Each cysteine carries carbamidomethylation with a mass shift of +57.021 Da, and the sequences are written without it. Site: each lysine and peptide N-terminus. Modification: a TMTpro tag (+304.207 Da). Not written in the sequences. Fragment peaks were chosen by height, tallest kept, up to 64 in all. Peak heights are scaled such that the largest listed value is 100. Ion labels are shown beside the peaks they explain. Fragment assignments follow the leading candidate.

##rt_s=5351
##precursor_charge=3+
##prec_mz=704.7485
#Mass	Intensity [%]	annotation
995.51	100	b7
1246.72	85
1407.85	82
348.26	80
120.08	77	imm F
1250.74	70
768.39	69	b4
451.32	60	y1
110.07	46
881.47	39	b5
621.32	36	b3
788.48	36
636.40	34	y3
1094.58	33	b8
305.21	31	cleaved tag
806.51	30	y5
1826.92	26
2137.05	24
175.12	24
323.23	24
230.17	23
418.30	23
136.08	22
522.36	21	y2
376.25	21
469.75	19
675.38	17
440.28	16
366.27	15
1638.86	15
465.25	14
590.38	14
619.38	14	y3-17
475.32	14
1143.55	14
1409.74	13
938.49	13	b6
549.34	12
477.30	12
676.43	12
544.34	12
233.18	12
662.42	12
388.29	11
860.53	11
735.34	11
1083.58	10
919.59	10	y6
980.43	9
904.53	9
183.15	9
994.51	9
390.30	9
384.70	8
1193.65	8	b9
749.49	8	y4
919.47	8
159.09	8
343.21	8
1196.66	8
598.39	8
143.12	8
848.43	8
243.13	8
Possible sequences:
* SNDFIGGVVLGINAK	0.99
Elemental formula: C83[13C]14H160N20[15N]4O27
Mass error: +0.0 ppm
Cleavages seen: 12 of 14
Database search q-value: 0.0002
Neutral mass: 2111.224 Da
Order taken from the database: S1-D3

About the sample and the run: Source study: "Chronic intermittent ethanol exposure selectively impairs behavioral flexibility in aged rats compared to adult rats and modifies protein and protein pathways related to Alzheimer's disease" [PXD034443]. The sample derives from Rattus norvegicus. Sample details: material: hippocampus; time: young adult (8 weeks old at start); tmt mix: ethanol gavage and water gavage rats; fraction: 14. Proteins were subjected to digestion with trypsin. Recorded on Q Exactive HF.